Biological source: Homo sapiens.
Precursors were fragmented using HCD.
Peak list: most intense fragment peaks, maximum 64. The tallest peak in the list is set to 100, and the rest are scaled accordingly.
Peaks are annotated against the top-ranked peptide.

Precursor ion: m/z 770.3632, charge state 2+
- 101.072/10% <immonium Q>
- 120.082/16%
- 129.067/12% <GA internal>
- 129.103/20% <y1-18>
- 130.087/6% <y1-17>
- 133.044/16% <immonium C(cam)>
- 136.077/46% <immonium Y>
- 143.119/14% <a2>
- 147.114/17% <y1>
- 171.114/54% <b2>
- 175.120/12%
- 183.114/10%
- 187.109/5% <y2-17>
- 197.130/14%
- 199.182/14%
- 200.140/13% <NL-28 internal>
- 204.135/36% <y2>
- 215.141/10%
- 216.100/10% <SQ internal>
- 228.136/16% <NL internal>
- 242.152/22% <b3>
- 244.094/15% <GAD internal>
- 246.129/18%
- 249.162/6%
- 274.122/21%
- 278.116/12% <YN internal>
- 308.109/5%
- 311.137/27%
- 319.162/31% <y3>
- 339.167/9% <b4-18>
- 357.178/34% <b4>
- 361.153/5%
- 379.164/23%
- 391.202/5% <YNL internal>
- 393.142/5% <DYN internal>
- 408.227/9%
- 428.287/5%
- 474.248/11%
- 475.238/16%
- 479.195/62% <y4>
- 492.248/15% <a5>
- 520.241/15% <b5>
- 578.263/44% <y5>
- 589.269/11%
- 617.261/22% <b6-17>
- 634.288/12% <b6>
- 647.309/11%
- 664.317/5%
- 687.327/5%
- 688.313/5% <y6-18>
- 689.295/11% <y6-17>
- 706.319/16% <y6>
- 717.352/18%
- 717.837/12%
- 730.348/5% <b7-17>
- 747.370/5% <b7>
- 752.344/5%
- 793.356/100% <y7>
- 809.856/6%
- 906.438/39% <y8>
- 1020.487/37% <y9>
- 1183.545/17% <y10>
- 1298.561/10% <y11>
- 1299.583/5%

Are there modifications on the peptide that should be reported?
Yes. Modification list: carbamidomethylation on C11.

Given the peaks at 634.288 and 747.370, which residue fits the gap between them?
The residue matching the gap of 113.082 is leucine or isoleucine (L/I), residue mass 113.084.

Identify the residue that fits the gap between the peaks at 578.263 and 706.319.
gap=128.056; residue=glutamine (Q); residue mass=128.059

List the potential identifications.
LGADYNLSQVC(cam)DGK (0.99)

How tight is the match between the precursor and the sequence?
By calculation the m/z is 770.3590, which means an error of +5.4 ppm.

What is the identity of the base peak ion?
The peak at m/z 793.356 belongs to y7, i.e. the last 7 residues (SQVCDGK), charge 1+.

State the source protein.
Fatty acid synthase (FASN, P49327), residues 2458 to 2471.